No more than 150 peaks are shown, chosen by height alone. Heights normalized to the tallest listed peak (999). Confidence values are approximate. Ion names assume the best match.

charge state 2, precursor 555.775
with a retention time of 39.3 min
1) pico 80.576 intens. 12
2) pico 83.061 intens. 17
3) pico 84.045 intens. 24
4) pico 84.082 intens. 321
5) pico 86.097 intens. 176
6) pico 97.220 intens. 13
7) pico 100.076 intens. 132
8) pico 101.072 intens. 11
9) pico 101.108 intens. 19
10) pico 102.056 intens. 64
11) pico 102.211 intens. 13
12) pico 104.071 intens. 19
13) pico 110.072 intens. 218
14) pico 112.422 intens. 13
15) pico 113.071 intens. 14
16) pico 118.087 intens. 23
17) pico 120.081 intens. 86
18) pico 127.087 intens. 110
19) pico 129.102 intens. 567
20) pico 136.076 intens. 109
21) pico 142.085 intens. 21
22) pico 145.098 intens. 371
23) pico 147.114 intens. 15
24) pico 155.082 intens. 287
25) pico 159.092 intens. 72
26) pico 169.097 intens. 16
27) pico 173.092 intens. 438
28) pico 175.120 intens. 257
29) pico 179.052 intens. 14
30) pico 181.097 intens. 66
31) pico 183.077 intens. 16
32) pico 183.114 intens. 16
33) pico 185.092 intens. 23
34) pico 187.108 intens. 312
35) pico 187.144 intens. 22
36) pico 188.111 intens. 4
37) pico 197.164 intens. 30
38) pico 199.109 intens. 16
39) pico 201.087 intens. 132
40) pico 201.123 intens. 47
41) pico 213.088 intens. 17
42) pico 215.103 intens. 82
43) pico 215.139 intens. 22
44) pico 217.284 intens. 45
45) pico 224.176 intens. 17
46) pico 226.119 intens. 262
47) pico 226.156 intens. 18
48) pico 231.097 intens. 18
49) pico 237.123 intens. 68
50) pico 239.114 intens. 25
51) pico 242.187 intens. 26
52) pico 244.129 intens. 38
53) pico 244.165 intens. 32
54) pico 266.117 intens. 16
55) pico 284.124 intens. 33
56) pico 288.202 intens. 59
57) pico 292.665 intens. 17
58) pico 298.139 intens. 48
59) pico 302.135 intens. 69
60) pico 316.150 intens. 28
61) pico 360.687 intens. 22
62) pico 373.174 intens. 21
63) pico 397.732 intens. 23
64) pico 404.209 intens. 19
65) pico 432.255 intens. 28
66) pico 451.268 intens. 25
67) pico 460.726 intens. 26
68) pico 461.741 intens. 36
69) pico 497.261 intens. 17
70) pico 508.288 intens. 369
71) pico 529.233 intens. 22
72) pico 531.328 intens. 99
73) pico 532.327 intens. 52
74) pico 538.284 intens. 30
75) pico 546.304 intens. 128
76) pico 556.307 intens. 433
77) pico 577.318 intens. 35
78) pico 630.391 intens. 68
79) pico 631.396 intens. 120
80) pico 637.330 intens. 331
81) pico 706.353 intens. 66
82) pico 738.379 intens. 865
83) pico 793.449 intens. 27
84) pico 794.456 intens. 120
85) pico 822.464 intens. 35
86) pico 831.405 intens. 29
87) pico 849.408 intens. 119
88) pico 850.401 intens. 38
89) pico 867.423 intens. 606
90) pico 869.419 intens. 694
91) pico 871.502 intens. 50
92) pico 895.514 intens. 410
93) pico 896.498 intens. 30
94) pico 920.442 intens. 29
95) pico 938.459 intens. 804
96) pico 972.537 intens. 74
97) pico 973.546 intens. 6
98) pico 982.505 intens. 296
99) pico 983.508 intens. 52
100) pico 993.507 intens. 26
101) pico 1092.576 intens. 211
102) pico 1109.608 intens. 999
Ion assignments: 175.120 [y1+ +R]; 288.202 [y2+ +L]; 451.268 [y3+ +Y]; 508.288 [y4+ +G]; 637.330 [y5+ +E]; 738.379 [y6+ +T]; 867.423 [y7+ +E]; 938.459 [y8+ +A]; 173.092 [b2+ +AT]; 244.129 [b3+ +A]; 373.174 [b4+ +E]; 360.687 [y6-H2O++]; 849.408 [y7-H2O+]; 850.401 [y7-NH3+]; 920.442 [y8-H2O+]; 460.726 [y8-H2O++]; 155.082 [b2-H2O+]; 226.119 [b3-H2O+]; 145.098 [a2+]; 183.077 [int AE-H2O]; 201.087 [int AE]; 213.088 [int ET-H2O]; 231.097 [int ET]; 284.124 [int TAE-H2O]; 302.135 [int TAE]; 84.045 [imm. E-H2O]; 86.097 [imm. L/I]; 102.056 [imm. E]; 136.076 [imm. Y]
Interpretation: ATAETEGYLR (prob. 99%)
Molecular formula: C47H75N13O18
Calculated monoisotopic mass: 1109.5353 Da
Backbone bonds with an ion: 8 of 9
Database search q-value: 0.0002
From protein: Multifunctional procollagen lysine hydroxylase and glycosyltransferase LH3 (PLOD3, O60568)
Protein positions: 45-54
Species: Homo sapiens
Neutral mass: 1109.535 Da
Residues the ladder does not order: A1-T2

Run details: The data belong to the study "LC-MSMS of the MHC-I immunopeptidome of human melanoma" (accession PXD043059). The sample is from Homo sapiens. Sample conditions: extract: MHC class I immunoprecipitated peptides. The experiment did not involve protease digestion of the sample. The peptides were measured on orbitrap.